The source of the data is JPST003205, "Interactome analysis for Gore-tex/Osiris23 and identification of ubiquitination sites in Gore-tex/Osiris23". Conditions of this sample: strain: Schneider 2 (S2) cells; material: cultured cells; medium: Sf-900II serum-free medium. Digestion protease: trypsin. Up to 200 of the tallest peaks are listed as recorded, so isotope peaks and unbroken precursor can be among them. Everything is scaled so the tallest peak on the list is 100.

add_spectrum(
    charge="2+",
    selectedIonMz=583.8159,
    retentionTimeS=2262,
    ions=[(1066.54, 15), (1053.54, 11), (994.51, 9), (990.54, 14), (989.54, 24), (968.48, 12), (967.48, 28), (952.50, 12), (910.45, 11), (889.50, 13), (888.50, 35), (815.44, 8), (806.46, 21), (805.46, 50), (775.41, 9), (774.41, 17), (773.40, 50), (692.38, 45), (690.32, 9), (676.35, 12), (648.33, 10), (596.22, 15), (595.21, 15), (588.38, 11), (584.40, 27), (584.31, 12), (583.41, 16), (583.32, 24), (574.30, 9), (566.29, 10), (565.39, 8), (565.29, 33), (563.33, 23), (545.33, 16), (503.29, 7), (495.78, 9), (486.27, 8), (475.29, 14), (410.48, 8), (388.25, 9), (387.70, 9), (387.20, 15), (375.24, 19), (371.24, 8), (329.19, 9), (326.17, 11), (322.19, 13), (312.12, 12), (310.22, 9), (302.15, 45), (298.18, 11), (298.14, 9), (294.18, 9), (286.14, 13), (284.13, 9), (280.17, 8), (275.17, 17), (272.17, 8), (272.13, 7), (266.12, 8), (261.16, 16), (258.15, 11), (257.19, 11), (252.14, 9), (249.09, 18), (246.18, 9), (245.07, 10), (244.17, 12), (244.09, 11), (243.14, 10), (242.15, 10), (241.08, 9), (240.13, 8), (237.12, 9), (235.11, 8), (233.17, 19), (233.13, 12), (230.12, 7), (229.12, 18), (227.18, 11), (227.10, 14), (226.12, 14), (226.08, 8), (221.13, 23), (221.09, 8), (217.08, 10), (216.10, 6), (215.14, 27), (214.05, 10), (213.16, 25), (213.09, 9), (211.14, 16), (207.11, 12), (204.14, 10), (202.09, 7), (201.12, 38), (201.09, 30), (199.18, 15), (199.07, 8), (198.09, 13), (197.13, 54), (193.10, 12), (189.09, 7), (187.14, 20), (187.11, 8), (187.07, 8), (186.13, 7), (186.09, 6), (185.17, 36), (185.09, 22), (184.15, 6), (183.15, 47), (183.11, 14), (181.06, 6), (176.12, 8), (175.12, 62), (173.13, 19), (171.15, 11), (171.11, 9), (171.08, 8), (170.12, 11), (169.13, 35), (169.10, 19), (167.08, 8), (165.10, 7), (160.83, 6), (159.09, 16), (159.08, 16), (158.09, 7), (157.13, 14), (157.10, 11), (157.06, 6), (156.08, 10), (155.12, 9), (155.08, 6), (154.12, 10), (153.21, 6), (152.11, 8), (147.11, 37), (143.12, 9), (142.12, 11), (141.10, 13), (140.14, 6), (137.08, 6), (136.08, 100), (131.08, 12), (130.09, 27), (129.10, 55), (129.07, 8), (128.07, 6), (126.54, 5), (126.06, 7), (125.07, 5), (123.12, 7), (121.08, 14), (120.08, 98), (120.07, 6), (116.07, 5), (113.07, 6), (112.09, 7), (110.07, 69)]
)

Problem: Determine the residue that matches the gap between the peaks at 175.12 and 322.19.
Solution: They sit 147.07 apart, and that matches phenylalanine (F) (residue mass 147.07).

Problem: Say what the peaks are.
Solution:
y1 +R: 175.12
y2 +F: 322.19
y4 +QL: 563.33
y5 +E: 692.38
y6 +L: 805.46
y7 +M[+15.9949]: 952.50
y8 +T: 1053.54
b2 +IT: 215.14
y1-NH3: 158.09
y7-CH4SO: 888.50
y8-CH4SO: 989.54
b2-H2O: 197.13
b3-CH4SO: 298.18
a2: 187.14
R-NH3 immonium: 112.09
F immonium: 120.08
F immonium M+1: 121.08
y1 M+1: 176.12
y6 M+1: 806.46
y7-CH4SO M+1: 889.50
y8-CH4SO M+1: 990.54

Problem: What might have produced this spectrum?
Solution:
- ITM[+15.9949]LEQLFR | confident, 99%

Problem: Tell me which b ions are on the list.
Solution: b2.

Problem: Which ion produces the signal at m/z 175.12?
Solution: The annotation at m/z 175.12 is y1, which stands for the last residue (R), charge 1+.

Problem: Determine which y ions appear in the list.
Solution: y1, y2, y4, y5, y6, y7 and y8.